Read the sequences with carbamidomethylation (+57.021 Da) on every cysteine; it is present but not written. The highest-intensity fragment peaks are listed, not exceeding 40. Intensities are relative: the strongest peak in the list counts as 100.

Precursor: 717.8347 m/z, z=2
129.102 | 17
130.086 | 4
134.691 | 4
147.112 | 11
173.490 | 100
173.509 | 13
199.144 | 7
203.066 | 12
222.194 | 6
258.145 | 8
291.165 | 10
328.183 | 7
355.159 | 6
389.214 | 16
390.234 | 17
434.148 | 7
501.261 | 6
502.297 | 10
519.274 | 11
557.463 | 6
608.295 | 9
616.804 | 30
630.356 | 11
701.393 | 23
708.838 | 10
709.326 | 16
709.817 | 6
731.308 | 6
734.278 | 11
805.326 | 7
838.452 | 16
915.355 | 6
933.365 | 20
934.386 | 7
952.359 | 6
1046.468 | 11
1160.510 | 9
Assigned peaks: 147.112 -> y1+ +K | 389.214 -> y3+ +NQ | 502.297 -> y4+ +I | 630.356 -> y5+ +Q | 701.393 -> y6+ +A | 838.452 -> y7+ +H | 501.261 -> y8++ +Y | 616.804 -> y11++ +SGS | 203.066 -> b2+ +SD | 434.148 -> b5+ +SGS | 734.278 -> b7+ +YH | 933.365 -> b9+ +AQ | 1160.510 -> b11+ +IN | 129.102 -> y1-H2O+ | 130.086 -> y1-NH3+ | 258.145 -> y2-NH3+ | 608.295 -> y11-NH3++ | 915.355 -> b9-H2O+ | 708.838 -> precursor-H2O++ | 709.326 -> precursor-NH3++
Top hit: SDSGSYHAQINQK (secure)
Modified residues: none
Elemental formula: C59H91N19O23
Protein's organism: Mus musculus
Order taken from the database: S1-D2, S3-S5

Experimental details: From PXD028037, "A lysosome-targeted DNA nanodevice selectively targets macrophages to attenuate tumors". Sample source (organism): Mus musculus. Proteins were cut into peptides with trypsin. Precursors were fragmented using HCD; instrument: Orbitrap Fusion Lumos.